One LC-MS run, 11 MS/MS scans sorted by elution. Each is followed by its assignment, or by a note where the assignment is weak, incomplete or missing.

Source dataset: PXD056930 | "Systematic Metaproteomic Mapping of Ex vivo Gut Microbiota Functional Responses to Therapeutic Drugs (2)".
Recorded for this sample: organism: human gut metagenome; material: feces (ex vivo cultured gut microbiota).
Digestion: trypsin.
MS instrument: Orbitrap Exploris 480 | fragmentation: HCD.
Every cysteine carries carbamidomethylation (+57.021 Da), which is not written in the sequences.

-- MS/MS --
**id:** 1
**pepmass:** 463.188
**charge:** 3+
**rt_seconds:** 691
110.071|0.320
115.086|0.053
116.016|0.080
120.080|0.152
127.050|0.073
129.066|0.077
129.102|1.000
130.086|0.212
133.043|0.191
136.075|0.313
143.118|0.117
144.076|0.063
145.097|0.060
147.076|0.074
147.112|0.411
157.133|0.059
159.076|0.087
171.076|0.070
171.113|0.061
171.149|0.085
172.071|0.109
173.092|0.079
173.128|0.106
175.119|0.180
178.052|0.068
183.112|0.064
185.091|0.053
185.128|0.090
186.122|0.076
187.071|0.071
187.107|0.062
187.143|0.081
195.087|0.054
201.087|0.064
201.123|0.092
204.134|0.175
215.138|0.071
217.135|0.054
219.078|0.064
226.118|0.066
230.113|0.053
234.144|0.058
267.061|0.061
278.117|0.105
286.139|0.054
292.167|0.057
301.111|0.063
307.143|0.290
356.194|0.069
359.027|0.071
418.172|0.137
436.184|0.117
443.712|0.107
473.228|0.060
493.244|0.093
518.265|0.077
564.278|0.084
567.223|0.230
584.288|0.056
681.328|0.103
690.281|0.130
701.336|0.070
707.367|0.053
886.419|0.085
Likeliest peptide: KQTDCGMMECK
Certainty: 99%
Could also be: none
Molecular formula: C52H90N16O20S4
Monoisotopic mass: 1386.5400 Da
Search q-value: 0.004
Assigned peaks: 120.080 b2-H2O 2+ | 129.102 y1-H2O | 130.086 y1-NH3 | 133.043 Imm-C(cam) | 147.112 y1 | 307.143 y2 | 418.172 y3-H2O | 436.184 y3 | 473.228 b4 | 567.223 y4 | 690.281 b6

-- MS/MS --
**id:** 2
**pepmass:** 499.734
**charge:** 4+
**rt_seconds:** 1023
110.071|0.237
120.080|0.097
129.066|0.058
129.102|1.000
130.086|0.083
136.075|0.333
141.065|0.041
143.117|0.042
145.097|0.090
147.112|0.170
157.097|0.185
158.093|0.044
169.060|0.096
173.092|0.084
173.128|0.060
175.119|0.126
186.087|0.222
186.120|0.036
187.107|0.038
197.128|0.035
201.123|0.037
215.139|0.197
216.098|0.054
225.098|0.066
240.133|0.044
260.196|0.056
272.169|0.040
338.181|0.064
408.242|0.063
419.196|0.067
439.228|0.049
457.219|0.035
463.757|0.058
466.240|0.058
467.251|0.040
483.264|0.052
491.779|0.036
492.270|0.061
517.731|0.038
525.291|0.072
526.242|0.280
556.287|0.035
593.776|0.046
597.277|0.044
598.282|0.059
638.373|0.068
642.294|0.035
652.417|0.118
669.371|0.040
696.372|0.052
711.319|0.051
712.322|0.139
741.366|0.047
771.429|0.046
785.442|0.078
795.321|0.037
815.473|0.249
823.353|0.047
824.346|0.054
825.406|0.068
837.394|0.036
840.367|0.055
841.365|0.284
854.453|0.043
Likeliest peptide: KQGVDGDHVDYTNQSHPV
Certainty: 60%
Could also be: none
Assigned peaks: 110.071 Imm-H | 120.080 b2-H2O 2+ | 136.075 Imm-Y | 197.128 y2-H2O | 215.139 y2 | 240.133 b2-NH3 | 419.196 b8 2+ | 439.228 y4 | 517.731 b10-NH3 2+ | 526.242 b10 2+

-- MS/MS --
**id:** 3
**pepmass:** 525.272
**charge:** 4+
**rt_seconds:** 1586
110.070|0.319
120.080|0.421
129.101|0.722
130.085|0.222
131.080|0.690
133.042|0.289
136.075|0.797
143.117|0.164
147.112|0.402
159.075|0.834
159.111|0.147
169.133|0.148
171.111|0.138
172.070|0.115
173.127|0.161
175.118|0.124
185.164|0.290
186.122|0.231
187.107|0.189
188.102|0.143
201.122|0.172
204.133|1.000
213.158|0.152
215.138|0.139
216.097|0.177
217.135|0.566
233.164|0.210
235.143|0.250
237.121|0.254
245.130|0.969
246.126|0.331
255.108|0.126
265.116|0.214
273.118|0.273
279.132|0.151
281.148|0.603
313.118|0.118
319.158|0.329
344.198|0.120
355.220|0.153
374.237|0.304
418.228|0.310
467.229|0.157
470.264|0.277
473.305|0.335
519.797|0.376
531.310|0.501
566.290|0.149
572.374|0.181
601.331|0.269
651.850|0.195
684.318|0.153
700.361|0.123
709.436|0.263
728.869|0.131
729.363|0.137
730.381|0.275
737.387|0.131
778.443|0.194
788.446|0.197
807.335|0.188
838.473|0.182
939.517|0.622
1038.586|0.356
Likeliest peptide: IGEGKHTVEATEDSIIVDGK
Certainty: 90%
Could also be: none
Molecular formula: C89H148N24O34
Monoisotopic mass: 2097.0590 Da
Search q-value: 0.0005
Assigned peaks: 110.070 Imm-H | 129.101 y1-H2O | 130.085 y1-NH3 | 143.117 a2 | 147.112 y1 | 171.111 b2 | 186.122 y2-H2O | 187.107 y2-NH3 | 204.133 y2 | 319.158 y3 | 418.228 y4 | 531.310 y5 | 684.318 b13 2+
Likely interfering peptide: TGNTYVTEHVVGIGK (3+, m/z 525.61): 159.075 b2 | 273.118 b3 | 374.237 y4 | 473.305 y5 | 572.374 y6 | 838.473 y8 | 939.517 y9 | 1038.586 y10

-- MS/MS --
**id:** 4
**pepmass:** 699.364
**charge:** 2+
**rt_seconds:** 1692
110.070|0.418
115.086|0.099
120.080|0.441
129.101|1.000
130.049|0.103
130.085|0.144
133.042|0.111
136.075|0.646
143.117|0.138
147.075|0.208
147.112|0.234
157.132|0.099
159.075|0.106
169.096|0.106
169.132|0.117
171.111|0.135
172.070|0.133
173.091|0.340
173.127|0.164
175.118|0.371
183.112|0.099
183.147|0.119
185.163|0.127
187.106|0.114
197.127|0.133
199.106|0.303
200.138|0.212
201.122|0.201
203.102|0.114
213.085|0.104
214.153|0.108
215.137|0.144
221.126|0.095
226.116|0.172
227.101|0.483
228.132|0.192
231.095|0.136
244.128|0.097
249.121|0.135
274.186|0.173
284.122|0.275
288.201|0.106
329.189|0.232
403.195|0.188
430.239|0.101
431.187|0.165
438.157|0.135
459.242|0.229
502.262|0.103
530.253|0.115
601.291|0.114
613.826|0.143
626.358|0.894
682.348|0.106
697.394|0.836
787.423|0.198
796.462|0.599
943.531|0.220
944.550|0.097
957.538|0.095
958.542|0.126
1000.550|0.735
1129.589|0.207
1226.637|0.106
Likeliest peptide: GNPEGFVAPVTPGR
Certainty: 99%
Could also be: none
Molecular formula: C62H96N18O19
Monoisotopic mass: 1396.7099 Da
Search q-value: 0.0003
Assigned peaks: 120.080 Imm-F | 172.070 b2 | 175.118 y1 | 284.122 int PEG | 329.189 y3 | 430.239 y4 | 431.187 int PEGF | 438.157 b5-NH3 | 530.253 int PEGFV | 601.291 int PEGFVA | 613.826 y12 2+ | 626.358 y6 | 697.394 y7 | 796.462 y8 | 943.531 y9 | 1000.550 y10 | 1129.589 y11 | 1226.637 y12

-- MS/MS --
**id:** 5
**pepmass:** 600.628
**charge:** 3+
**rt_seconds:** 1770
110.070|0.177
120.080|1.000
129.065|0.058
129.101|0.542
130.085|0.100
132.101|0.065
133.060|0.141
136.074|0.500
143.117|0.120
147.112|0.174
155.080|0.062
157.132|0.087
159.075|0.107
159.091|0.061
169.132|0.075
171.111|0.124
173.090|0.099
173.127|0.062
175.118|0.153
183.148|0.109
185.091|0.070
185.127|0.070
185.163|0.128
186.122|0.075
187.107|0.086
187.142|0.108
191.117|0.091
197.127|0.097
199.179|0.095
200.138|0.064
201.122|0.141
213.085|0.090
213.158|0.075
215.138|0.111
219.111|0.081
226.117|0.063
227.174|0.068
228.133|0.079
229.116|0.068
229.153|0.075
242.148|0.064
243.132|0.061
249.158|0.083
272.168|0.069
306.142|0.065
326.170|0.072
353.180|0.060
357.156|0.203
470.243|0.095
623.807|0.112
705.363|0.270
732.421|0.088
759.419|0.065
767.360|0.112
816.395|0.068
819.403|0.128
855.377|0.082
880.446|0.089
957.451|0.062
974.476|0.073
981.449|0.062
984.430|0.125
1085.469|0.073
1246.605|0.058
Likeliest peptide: TGFFTPDSKNPGVYNR
Certainty: 90%
Could also be: none
Molecular formula: C81H118N22O25
Monoisotopic mass: 1798.8638 Da
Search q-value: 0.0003
Assigned peaks: 120.080 Imm-F | 136.074 Imm-Y | 159.075 b2 | 175.118 y1 | 306.142 b3 | 623.807 y11 2+ | 705.363 y6 | 819.403 y7 | 1246.605 y11

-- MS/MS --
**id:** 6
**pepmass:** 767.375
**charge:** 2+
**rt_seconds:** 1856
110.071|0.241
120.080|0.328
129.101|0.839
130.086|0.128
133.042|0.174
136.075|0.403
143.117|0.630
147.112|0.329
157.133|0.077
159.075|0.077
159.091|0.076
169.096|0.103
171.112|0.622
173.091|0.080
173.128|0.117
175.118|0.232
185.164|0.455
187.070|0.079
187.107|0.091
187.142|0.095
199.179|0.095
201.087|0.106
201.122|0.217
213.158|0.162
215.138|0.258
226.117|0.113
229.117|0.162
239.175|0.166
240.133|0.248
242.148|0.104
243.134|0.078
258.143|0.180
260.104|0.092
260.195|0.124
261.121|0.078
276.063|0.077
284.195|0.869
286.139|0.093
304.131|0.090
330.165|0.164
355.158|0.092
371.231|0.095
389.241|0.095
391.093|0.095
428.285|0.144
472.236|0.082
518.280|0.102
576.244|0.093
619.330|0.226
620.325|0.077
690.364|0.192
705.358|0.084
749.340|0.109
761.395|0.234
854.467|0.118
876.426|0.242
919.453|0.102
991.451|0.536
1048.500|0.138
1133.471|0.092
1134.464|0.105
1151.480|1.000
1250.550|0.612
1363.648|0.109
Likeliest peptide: GIIVCDDAATEELK
Certainty: 99%
Could also be: none
Molecular formula: C64H108N16O25S
Monoisotopic mass: 1532.7392 Da
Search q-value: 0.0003
Assigned peaks: 129.101 y1-H2O | 130.086 y1-NH3 | 133.042 Imm-C(cam) | 143.117 a2 | 147.112 y1 | 159.075 int DA-CO | 171.112 b2 | 173.091 int AT | 185.164 int IV-CO | 187.070 int DA | 213.158 int IV | 215.138 int EL-CO | 243.134 int EL | 260.104 int VC | 260.195 y2 | 276.063 int CD | 284.195 b3 | 371.231 y3-H2O | 389.241 y3 | 391.093 int CDD | 518.280 y4 | 576.244 y10 2+ | 619.330 y5 | 690.364 y6 | 761.395 y7 | 876.426 y8 | 991.451 y9 | 1133.471 y10-H2O | 1134.464 y10-NH3 | 1151.480 y10 | 1250.550 y11

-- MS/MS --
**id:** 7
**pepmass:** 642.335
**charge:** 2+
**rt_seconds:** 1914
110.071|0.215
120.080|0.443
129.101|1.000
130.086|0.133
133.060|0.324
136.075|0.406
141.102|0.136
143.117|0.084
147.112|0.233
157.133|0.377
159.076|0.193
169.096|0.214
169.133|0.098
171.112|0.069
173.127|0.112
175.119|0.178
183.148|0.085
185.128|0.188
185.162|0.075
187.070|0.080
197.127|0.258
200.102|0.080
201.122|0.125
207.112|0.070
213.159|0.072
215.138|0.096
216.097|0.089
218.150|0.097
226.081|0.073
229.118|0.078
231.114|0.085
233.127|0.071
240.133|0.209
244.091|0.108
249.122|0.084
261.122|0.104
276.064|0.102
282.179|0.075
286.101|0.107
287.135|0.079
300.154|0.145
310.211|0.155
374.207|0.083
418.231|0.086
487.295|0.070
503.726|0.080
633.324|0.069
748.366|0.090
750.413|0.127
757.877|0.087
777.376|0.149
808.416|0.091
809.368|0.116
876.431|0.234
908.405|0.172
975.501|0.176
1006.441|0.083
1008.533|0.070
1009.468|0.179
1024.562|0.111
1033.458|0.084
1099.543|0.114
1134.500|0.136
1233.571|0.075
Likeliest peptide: ALDAYYALQQK
Certainty: 90%
Could also be: none
Molecular formula: C59H90N14O18
Monoisotopic mass: 1282.6558 Da
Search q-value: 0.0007
Assigned peaks: 129.101 y1-H2O | 130.086 y1-NH3 | 136.075 Imm-Y | 147.112 y1 | 157.133 a2 | 185.128 b2 | 300.154 b3 | 633.324 p-H2O 2+ | 750.413 y6 | 1099.543 y9

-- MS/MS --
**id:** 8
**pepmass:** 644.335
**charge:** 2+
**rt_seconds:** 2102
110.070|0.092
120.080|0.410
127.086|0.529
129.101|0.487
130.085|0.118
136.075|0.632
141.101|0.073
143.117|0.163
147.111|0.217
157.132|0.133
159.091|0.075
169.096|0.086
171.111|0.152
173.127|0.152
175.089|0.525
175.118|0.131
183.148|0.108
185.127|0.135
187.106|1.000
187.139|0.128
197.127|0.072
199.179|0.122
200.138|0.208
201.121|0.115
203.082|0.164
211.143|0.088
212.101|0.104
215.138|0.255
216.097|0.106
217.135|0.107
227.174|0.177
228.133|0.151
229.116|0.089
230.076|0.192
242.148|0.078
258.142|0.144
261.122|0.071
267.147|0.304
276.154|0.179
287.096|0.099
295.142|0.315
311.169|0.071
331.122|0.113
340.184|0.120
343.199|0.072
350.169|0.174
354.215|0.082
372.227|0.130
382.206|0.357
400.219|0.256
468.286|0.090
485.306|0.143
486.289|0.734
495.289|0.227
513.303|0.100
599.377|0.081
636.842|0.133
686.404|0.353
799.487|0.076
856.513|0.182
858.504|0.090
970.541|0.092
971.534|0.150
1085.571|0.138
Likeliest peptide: AMNDGISLPIEK
Certainty: 99%
Could also be: none
Molecular formula: C55H94N14O19S
Monoisotopic mass: 1286.6540 Da
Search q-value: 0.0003
Assigned peaks: 129.101 y1-H2O | 130.085 y1-NH3 | 147.111 y1 | 175.089 a2 | 203.082 b2 | 258.142 y2-H2O | 276.154 y2 | 287.096 int NDG | 340.184 int PIE | 468.286 y4-H2O | 486.289 y4 | 599.377 y5 | 686.404 y6 | 799.487 y7 | 856.513 y8 | 971.534 y9 | 1085.571 y10

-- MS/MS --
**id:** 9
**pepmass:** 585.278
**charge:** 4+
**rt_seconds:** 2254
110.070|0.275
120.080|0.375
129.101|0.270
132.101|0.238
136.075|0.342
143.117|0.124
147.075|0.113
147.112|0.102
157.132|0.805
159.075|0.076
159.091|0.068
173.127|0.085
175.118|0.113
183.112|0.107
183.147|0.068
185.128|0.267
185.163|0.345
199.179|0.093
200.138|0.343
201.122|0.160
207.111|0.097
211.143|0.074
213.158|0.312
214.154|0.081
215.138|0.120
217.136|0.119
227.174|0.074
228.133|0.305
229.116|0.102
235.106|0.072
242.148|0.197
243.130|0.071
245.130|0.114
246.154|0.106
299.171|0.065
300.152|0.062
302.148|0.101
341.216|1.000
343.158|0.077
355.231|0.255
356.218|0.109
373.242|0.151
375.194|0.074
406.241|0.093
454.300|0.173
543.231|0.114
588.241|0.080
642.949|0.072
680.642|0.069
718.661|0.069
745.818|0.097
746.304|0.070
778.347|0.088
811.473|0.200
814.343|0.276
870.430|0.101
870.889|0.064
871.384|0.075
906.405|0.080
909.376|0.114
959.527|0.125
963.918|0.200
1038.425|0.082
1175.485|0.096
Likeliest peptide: ALNLDAIHDTVHEMCKDEAR
Certainty: 99%
Could also be: none
Molecular formula: C96H156N30O34S2
Monoisotopic mass: 2337.0842 Da
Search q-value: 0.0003
Assigned peaks: 110.070 Imm-H | 157.132 a2 | 175.118 y1 | 185.128 b2 | 246.154 y2 | 299.171 b3 | 300.152 int LDA | 341.216 int LNL | 343.158 int NLD | 375.194 y3 | 543.231 y13 3+ | 588.241 y9 2+ | 642.949 y16 3+ | 680.642 y17 3+ | 718.661 y18 3+ | 745.818 y12 2+ | 778.347 y6 | 814.343 y13 2+ | 870.889 y14 2+ | 871.384 y14 2+ isotope | 906.405 y15 2+ | 909.376 y7 | 963.918 y16 2+ | 1038.425 y8 | 1175.485 y9

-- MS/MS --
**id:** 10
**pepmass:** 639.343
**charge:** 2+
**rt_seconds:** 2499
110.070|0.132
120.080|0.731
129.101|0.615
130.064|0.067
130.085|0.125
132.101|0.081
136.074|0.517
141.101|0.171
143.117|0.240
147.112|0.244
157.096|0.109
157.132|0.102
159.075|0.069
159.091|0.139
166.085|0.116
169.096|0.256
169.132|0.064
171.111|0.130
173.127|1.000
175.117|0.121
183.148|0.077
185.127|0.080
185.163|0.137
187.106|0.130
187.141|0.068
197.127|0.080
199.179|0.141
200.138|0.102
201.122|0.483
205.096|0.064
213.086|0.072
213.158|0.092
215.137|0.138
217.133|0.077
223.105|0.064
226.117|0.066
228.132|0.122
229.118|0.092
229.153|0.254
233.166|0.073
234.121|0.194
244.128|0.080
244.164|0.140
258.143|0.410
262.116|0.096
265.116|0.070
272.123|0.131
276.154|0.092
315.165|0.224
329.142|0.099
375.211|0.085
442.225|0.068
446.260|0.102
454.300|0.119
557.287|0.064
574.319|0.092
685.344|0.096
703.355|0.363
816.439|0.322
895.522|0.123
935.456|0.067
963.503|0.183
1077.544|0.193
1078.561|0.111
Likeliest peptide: SLNFIEQAVEK
Certainty: 99%
Could also be: none
Molecular formula: C57H92N14O19
Monoisotopic mass: 1276.6663 Da
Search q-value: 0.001
Assigned peaks: 120.080 Imm-F | 129.101 y1-H2O | 130.085 y1-NH3 | 143.117 int AV-CO | 147.112 y1 | 171.111 int AV | 173.127 a2 | 200.138 int LN-CO | 201.122 b2 | 228.132 int LN | 229.118 int VE | 234.121 int NF-CO | 258.143 y2-H2O | 262.116 int NF | 276.154 y2 | 315.165 b3 | 329.142 int EQA | 442.225 int IEQA | 446.260 y4 | 557.287 y5-NH3 | 574.319 y5 | 685.344 y6-H2O | 703.355 y6 | 816.439 y7 | 963.503 y8 | 1077.544 y9

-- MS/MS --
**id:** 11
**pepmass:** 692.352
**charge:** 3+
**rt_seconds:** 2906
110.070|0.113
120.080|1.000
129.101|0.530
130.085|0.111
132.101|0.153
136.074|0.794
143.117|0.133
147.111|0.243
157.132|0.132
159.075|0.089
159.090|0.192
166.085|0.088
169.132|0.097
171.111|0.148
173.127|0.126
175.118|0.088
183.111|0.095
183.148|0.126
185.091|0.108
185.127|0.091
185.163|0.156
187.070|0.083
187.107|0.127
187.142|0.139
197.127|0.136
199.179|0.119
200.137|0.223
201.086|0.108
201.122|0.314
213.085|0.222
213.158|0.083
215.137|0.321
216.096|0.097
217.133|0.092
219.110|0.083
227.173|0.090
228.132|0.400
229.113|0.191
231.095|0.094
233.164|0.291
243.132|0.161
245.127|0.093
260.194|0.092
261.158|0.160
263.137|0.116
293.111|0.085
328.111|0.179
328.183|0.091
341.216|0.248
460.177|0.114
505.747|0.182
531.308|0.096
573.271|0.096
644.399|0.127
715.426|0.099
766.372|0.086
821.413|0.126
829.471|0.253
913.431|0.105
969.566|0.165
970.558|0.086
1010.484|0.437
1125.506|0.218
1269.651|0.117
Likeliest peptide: ASM[Oxidation]ATITNPDDLNALEAALK
Certainty: 90%
Could also be: none
Molecular formula: C87H147N23O33S
Monoisotopic mass: 2074.0252 Da
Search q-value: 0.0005
Assigned peaks: 129.101 y1-H2O | 130.085 y1-NH3 | 147.111 y1 | 159.075 b2 | 260.194 y2 | 460.177 b5-H2O | 531.308 y5 | 715.426 y7 | 829.471 y8 | 1269.651 y12